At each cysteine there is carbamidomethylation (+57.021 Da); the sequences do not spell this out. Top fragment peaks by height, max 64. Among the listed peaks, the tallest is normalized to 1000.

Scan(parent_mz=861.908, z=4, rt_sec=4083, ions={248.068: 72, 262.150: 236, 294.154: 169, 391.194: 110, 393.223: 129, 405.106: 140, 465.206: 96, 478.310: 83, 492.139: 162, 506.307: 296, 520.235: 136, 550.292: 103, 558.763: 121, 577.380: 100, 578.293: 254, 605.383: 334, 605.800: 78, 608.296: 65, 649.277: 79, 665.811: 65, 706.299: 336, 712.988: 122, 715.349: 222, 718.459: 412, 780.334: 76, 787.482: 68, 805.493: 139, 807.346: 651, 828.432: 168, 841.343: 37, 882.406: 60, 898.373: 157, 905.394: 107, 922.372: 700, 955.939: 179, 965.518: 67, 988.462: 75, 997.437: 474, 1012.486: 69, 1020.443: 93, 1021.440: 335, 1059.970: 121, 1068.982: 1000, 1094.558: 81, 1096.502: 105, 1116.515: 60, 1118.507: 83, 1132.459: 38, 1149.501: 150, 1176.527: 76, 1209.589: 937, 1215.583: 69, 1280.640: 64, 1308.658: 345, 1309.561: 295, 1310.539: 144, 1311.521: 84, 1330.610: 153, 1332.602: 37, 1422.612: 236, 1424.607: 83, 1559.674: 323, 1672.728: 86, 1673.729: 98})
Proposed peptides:
#1 LVVGHVLSCEDVPETHLHLCQVDTGEEESR - very high
Modified residues: only the fixed ones; Molecular formula: C144H230N42O52S2; Theoretical neutral mass: 3443.6086 Da; Intensity explained: 72%; Bond coverage: 20 of 29; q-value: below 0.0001; Protein match: Phenylalanine--tRNA ligase beta subunit (pheT, Q8CWX2); Location: 45-74
Fragment annotation: 1068.982 -> y18++ | 1209.589 -> b11 | 922.372 -> y8 | 807.346 -> y7 | 718.459 -> b7 | 1308.658 -> b12 | 706.299 -> y6 | 1021.440 -> y9 | 1559.674 -> y13 | 506.307 -> b5 | 578.293 -> PETHL internal | 1422.612 -> y12 | 262.150 -> y2 | 715.349 -> PETHLH internal | 955.939 -> y16++ | 294.154 -> VGH internal | 492.139 -> SCED internal | 1149.501 -> y10 | 405.106 -> CED internal | 805.493 -> b8 | 520.235 -> y4 | 393.223 -> VVGH internal | 712.988 -> y18+++ | 1059.970 -> y18-H2O++ | 391.194 -> y3 | 465.206 -> PETH internal | 1020.443 -> y17++ | 478.310 -> a5 | 1118.507 -> y19++ | 1094.558 -> b10 | 649.277 -> y5 | 780.334 -> y13++ | 248.068 -> SC internal | 787.482 -> b8-H2O | 965.518 -> b9

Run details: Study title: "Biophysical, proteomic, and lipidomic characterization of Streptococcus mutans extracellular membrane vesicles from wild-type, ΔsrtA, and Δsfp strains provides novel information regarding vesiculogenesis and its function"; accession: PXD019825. Organism: Streptococcus mutans serotype C. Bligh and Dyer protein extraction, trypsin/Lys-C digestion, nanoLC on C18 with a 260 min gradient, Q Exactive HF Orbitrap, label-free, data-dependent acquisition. Cleavage enzyme: trypsin. The instrument in this experiment was Q Exactive HF.